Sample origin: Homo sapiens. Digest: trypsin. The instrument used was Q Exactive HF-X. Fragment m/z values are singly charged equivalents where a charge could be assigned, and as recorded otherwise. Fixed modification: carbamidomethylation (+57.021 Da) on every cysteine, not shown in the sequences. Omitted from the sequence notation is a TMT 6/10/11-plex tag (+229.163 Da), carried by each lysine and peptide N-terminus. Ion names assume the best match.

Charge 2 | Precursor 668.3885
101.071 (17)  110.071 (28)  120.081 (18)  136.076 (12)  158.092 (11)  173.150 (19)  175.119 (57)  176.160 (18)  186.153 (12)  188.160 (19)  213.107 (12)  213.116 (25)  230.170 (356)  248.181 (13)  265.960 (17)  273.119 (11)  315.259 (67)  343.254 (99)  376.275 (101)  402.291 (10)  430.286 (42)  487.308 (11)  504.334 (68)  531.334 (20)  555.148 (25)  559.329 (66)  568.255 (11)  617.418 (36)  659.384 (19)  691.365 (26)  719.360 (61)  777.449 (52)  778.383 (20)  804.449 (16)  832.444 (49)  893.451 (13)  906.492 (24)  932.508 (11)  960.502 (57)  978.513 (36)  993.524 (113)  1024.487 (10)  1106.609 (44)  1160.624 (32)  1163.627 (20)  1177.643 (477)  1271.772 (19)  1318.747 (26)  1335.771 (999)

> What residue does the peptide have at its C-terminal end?
K (lysine).

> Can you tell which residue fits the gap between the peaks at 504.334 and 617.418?
The observed gap, 113.084, agrees with the residue mass of leucine or isoleucine (L/I), 113.084.

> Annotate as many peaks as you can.
Q immonium	101.071
cleaved tag	230.170
a1	315.259
b1	343.254
y1	376.275
a2	402.291
b2	430.286
y2-NH3	487.308
y2	504.334
a3	531.334
b3	559.329
y3	617.418
p-H2O^2	659.384
a4	691.365
b4	719.360
y4	777.449
a5	804.449
b5	832.444
y5	906.492
a6	932.508
b6	960.502
y6	993.524
p	1335.771

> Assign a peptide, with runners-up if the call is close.
- LSECLQK (confidence 0.99)

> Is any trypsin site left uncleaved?
No missed cleavages.

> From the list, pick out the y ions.
y1, y2, y3, y4, y5 and y6.